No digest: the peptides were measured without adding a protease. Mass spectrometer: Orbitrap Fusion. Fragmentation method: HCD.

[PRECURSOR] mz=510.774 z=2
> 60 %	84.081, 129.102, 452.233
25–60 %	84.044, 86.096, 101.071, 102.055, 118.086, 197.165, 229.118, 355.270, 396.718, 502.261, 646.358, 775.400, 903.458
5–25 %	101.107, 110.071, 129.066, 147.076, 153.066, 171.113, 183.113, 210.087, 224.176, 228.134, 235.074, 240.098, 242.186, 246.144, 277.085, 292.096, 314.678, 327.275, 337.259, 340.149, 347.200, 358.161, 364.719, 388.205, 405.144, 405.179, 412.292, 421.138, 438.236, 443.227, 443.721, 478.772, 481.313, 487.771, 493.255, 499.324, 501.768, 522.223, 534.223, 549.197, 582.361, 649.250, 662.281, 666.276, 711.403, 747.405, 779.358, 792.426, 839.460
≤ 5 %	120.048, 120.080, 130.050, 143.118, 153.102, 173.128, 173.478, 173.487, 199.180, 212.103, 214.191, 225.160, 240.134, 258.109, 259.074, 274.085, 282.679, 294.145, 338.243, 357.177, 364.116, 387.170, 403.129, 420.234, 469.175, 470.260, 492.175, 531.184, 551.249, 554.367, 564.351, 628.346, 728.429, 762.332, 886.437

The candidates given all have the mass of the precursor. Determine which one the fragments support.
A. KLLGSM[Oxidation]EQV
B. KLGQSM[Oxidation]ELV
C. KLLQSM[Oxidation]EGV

The answer is A. Count of matched b and y ions: 14 for A, 5 for B and 7 for C.

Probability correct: 99%
Interpreted peaks: E-H2O immonium = 84.044, K-NH3 immonium = 84.081, L/I immonium = 86.096, Q immonium = 101.071, a1 = 101.107, E immonium = 102.055, y1 = 118.086, int(LG-CO) = 143.118, int(LG) = 171.113, a2 = 214.191, b2-H2O = 224.176, b2-NH3 = 225.160, y2-H2O = 228.134, y2-NH3 = 229.118, int(SM[Oxidation]) = 235.074, int(EQ-H2O) = 240.098, b2 = 242.186, y2 = 246.144, int(EQ) = 258.109, int(M[Oxidation]E-H2O) = 259.074, int(GSM[Oxidation]-H2O) = 274.085, int(M[Oxidation]E) = 277.085, int(GSM[Oxidation]) = 292.096, b6-H2O++ = 314.678, a3 = 327.275, b3-H2O = 337.259, b3-NH3 = 338.243, b3 = 355.270, y3-H2O = 357.177, y3-NH3 = 358.161, int(SM[Oxidation]E) = 364.116, b7++ = 388.205, int(M[Oxidation]EQ) = 405.144, int(LGSM[Oxidation]) = 405.179, b4 = 412.292, int(GSM[Oxidation]E) = 421.138, b8-H2O++ = 443.227, b8-NH3++ = 443.721, b8++ = 452.233, prec-CH4SO++ = 478.772, b5-H2O = 481.313, int(SM[Oxidation]EQ) = 492.175, b5 = 499.324, prec-H2O++ = 501.768, prec-NH3++ = 502.261, y4 = 522.223, b6-CH4SO = 582.361, b6-H2O = 628.346, b6 = 646.358, y6-NH3 = 649.250, y6 = 666.276, b7-CH4SO = 711.403, a7 = 747.405, y7-NH3 = 762.332, b7 = 775.400, y7 = 779.358, b8-CH4SO = 839.460, b8-NH3 = 886.437, b8 = 903.458